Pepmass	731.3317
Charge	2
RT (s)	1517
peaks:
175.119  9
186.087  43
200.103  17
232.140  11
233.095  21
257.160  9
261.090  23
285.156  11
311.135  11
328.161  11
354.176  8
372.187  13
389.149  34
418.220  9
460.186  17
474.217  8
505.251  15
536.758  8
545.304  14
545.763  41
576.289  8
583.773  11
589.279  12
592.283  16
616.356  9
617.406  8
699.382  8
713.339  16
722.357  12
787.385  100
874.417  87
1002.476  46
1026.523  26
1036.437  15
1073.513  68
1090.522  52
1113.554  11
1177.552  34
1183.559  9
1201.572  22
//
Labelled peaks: 175.119 = y_1, 186.087 = NA internal, 200.103 = QA internal, 232.140 = y_2, 233.095 = a_2, 261.090 = b_2, 328.161 = QAQ internal, 389.149 = b_3, 418.220 = y_3, 460.186 = b_4, 505.251 = y_4, 576.289 = y_5, 592.283 = y_11-H2O^2+, 787.385 = y_7, 874.417 = y_8, 1002.476 = y_9, 1073.513 = y_10, 1183.559 = y_11-H2O, 1201.572 = y_11
Proposed sequence: MEQAQSPNASWGR
Probability correct: 99%
Modifications: none
Elemental formula: C60H92N20O21S
Monoisotopic mass: 1460.6467 Da
Precursor mass error: +1.5 ppm
Share of listed intensity explained: 63%
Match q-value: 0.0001
Protein: Glucose-6-phosphate 1-dehydrogenase (TGME49_294200, A0A125YWK7)
Precursor neutral mass: 1460.649 Da

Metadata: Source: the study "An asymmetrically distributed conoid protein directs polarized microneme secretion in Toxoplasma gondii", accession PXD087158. Material from Toxoplasma gondii ME49 was analysed. Proximity-labelling proteomics in Toxoplasma gondii to map protein neighbourhoods of the inner conoid. CF5-TurboID samples were compared with cytosolic TurboID controls, and N- and C-terminal ICAT TurboID fusions were compared with matching controls, with two to three biological replicates each. Recorded for this sample: extract: streptavidin enrichment of biotinylated proteins, in-gel tryptic digest. The protein sample was treated with trypsin for digestion.